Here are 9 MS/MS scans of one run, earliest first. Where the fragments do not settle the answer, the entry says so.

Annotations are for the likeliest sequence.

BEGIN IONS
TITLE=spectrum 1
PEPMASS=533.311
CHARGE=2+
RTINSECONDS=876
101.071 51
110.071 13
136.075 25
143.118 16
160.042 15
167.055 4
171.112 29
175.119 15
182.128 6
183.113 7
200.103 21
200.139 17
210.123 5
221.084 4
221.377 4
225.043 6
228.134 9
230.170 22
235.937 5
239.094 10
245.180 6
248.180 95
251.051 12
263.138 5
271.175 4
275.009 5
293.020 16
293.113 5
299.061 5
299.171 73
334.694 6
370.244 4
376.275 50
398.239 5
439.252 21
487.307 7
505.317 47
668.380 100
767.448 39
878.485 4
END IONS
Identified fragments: y1+ +K[TMT6plex] at 376.275, y2+ +E at 505.317, y3+ +Y at 668.380, y4+ +V at 767.448, b2+ +VA at 171.112, b3+ +Q at 299.171, b4+ +V at 398.239, y2-H2O+ at 487.307, y5-NH3+ at 878.485, y5-H2O++ at 439.252, a2+ at 143.118, a3+ at 271.175, a4+ at 370.244, internal-AQ at 200.103, internal-QV-CO at 200.139, internal-QV at 228.134, internal-VY at 263.138, internal-YE at 293.113, Imm-Q at 101.071, Imm-Y at 136.075, whole tag at 230.170
Peptide matches:
* VAQVYEK[TMT6plex] (confident, 98%)
Modified residues: a TMT 6/10/11-plex tag on K7
Stretches of unproven order: V1-A2

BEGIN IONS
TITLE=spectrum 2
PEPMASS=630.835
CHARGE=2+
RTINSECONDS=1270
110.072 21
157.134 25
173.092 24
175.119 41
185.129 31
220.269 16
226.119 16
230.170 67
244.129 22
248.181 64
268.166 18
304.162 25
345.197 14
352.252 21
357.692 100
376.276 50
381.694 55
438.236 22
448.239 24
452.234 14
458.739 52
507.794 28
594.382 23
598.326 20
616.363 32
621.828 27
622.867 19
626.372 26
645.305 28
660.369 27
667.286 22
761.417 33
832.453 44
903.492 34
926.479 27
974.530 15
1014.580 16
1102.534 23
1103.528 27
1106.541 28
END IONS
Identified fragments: none made
Peptide matches: unassigned

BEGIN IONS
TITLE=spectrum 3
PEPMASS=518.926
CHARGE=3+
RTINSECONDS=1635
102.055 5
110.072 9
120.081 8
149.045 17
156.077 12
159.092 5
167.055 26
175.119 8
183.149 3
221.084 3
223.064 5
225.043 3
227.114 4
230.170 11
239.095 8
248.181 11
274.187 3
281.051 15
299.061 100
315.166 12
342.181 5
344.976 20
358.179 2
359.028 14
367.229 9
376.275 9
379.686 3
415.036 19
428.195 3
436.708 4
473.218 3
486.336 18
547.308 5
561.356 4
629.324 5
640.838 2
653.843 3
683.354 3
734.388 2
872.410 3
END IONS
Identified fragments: y1+ +H at 156.077, y2+ +A at 227.114, y4+ +M[Oxidation]V at 473.218, y6+ +PL at 683.354, y6++ at 342.181, b1+ +[TMT6plex]-H at 367.229, b3+ +FD at 629.324, b3++ at 315.166, b4++ +E at 379.686, b5+ +N at 872.410, b5++ at 436.708, b5-NH3++ at 428.195, internal-PLM[Oxidation] at 358.179, Imm-E at 102.055, Imm-H at 110.072, Imm-F at 120.081, whole tag at 230.170
Peptide matches:
* [TMT6plex]-HFDENPLM[Oxidation]VAH (confident, 99%)
Modified residues: a TMT 6/10/11-plex tag on the N-terminus and oxidation on M8
Stretches of unproven order: F2-D3, P6-L7, M8-V9

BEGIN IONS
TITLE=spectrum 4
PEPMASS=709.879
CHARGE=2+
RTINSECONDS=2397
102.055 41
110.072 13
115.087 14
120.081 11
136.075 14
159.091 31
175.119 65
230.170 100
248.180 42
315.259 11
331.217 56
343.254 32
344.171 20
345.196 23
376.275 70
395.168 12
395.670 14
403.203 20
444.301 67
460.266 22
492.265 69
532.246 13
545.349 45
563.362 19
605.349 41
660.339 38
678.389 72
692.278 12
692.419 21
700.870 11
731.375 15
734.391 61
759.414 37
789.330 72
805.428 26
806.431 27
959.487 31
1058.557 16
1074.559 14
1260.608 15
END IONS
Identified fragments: y1+ +R at 175.119, y3+ +VW at 460.266, y6+ +AVE at 759.414, y9+ +SLD at 1074.559, b1+ +[TMT6plex]-D at 345.196, b4+ +SLD at 660.339, b5+ +A at 731.375, b7+ +VE at 959.487, b8+ +V at 1058.557, y2-NH3+ at 344.171, precursor-H2O++ at 700.870, Imm-E at 102.055, Imm-W at 159.091, whole tag at 230.170
Peptide matches:
* [TMT6plex]-DSLDAVEVWR (confident, 99%)
Modified residues: a TMT 6/10/11-plex tag on the N-terminus
Stretches of unproven order: S2-D4, V6-E7

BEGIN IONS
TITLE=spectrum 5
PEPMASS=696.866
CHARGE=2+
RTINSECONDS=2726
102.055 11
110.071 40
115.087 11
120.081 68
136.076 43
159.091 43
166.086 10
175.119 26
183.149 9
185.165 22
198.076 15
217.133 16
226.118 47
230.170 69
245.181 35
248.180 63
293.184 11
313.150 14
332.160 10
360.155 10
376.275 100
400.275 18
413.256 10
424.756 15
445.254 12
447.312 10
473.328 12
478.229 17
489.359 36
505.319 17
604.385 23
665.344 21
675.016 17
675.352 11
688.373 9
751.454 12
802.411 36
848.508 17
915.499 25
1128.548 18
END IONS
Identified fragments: y1+ +F at 166.086, y4+ +PQS at 478.229, b4+ at 688.373, b5+ +N at 802.411, b6+ +L at 915.499, Imm-E at 102.055, Imm-F at 120.081, whole tag at 230.170
Peptide matches:
* [TMT6plex]-EDTINLPQSF (tentative, 55%)

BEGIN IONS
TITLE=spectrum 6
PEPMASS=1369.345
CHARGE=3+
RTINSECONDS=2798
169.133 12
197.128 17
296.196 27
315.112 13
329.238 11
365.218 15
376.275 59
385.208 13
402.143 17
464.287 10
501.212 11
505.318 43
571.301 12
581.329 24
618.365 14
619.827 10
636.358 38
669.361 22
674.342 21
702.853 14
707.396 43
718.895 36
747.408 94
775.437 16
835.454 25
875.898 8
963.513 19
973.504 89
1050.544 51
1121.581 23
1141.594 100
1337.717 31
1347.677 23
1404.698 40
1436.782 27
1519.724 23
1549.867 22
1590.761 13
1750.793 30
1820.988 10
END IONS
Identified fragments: y1+ +K[TMT6plex] at 376.275, y2+ +E at 505.318, y3+ +M at 636.358, y4+ +A at 707.396, y5+ +Q at 835.454, y6+ +Q at 963.513, y7+ +S at 1050.544, y8+ +A at 1121.581, b1+ +[TMT6plex]-V at 329.238, b4+ +TST at 618.365, b5+ +E at 747.408, b7+ +PE at 973.504, b9+ +PA at 1141.594, b11+ +PV at 1337.717, b12+ +V at 1436.782, b13+ +L at 1549.867, b16+ +GDV at 1820.988, internal-PV-CO at 169.133, internal-PV at 197.128, internal-PVV at 296.196, internal-PAPV at 365.218, internal-VLGD at 385.208, internal-PAPVV at 464.287, internal-PVVLGD at 581.329
Peptide matches:
* [TMT6plex]-VTSTEPEPAPVVLGDVSC[Carbamidomethyl]ATVC[Carbamidomethyl]ADGP[Oxidation]EASQQAMEK[TMT6plex] selected as M+1 (fairly confident, 90%)
Modified residues: a TMT 6/10/11-plex tag on the N-terminus, carbamidomethylation on C18, carbamidomethylation on C22, oxidation on P26 and a TMT 6/10/11-plex tag on K35
Stretches of unproven order: T2-T4, P6-E7, P8-A9, P10-V11, G14-V16, S17-E27

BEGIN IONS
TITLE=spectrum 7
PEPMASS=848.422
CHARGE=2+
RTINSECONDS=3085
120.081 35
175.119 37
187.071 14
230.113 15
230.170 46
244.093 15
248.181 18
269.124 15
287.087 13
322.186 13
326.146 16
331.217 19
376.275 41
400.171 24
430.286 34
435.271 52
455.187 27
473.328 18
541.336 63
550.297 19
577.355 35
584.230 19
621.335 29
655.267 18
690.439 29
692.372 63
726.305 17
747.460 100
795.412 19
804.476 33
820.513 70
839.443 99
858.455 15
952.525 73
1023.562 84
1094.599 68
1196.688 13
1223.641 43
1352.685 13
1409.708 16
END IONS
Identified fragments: y1+ +R at 175.119, y2+ +F at 322.186, y3+ +L at 435.271, y4+ +D at 550.297, y5+ +A at 621.335, y6+ +A at 692.372, y7+ +F at 839.443, y8+ +L at 952.525, y9+ +A at 1023.562, y10+ +A at 1094.599, y11+ +E at 1223.641, y12+ +E at 1352.685, y13+ +G at 1409.708, b3+ +AGT at 230.113, b4-H2O+ at 269.124, b5-H2O+ at 326.146, b6-H2O+ at 455.187, b7-H2O+ at 584.230, b8-H2O+ at 655.267, b9-H2O+ at 726.305, internal-GE at 187.071, internal-GGE at 244.093, Imm-F at 120.081
Peptide matches:
* AGTGGEEAALFAADLFR (confident, 99%)
Modified residues: none
Stretches of unproven order: A1-T3

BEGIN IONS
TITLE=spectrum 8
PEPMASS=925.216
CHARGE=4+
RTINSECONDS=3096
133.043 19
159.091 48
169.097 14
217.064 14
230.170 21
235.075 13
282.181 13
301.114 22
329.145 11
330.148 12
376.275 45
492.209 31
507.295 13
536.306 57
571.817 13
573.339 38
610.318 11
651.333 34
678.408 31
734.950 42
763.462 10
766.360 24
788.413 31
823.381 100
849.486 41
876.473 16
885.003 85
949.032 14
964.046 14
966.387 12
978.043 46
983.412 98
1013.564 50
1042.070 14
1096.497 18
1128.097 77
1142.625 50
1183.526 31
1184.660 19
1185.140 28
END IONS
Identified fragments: y1+ +K[TMT6plex] at 376.275, y2+ +C[Carbamidomethyl] at 536.306, y3+ +D at 651.333, y4+ +D at 766.360, y5+ +G at 823.381, y6+ +C[Carbamidomethyl] at 983.412, y6++ at 492.209, y7+ +L at 1096.497, y8+ +S at 1183.526, b5+ at 788.413, b6++ +K[TMT6plex] at 573.339, b8++ +PI at 678.408, b9++ +I at 734.950, b10++ +G at 763.462, b12++ +GD at 849.486, b13++ +A at 885.003, b14++ +W at 978.043, b15++ +A at 1013.564, b16++ +G at 1042.070, b18++ +GD at 1128.097, y6-NH3+ at 966.387, internal-M[Oxidation]S-H2O at 217.064, internal-M[Oxidation]S at 235.075, internal-GGDA at 301.114, Imm-C(cam) at 133.043, Imm-W at 159.091, whole tag at 230.170
Peptide matches:
* [TMT6plex]-SLGWDK[TMT6plex]PIIGGDAWAGGDLM[Oxidation]SLC[Carbamidomethyl]GDDC[Carbamidomethyl]K[TMT6plex] (confident, 99%)
Modified residues: a TMT 6/10/11-plex tag on the N-terminus, a TMT 6/10/11-plex tag on K6, oxidation on M20, carbamidomethylation on C23, carbamidomethylation on C27 and a TMT 6/10/11-plex tag on K28
Stretches of unproven order: S1-D5, P7-I8, G11-D12, G17-D18, L19-M20

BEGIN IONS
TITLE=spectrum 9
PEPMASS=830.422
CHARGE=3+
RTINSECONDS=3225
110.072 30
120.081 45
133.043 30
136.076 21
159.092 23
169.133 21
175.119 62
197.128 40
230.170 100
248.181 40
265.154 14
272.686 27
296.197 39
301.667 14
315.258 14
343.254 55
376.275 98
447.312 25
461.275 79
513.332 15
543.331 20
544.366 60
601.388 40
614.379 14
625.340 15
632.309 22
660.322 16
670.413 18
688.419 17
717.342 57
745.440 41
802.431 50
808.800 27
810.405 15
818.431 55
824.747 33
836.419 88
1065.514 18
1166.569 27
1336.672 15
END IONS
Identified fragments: y1+ +R at 175.119, y5+ at 625.340, y15++ at 836.419, b5+ at 818.431, precursor-NH3+++ at 824.747, Imm-H at 110.072, Imm-W at 159.092, whole tag at 230.170
Peptide matches:
* [TMT6plex]-STVWDLPGVVETAEEHIAER plus a sodium ion in place of a proton (+21.982 Da), site not determined (doubtful, 30%)

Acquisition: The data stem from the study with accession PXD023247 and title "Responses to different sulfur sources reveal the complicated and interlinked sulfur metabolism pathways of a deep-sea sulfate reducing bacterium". Sample origin: Oceanidesulfovibrio marinus. The protease here was trypsin. Instrument and fragmentation method: Q Exactive Plus, HCD.